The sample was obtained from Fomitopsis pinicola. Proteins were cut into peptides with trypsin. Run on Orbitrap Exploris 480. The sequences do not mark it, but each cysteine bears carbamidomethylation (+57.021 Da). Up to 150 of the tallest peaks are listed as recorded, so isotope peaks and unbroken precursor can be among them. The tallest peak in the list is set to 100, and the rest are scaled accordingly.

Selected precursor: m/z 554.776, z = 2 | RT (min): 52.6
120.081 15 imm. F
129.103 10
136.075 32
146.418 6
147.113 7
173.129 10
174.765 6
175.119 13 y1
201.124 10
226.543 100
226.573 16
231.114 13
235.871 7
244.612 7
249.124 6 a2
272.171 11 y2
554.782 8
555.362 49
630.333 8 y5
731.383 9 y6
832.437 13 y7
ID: EFTTNMLPR
Confidence: 0.99
PTMs: none
Cleavages seen: 5 of 8
Protein: 1,4-alpha-glucan-branching enzyme (FOMPIDRAFT_61895, S8F0M0)
Residues: 201-209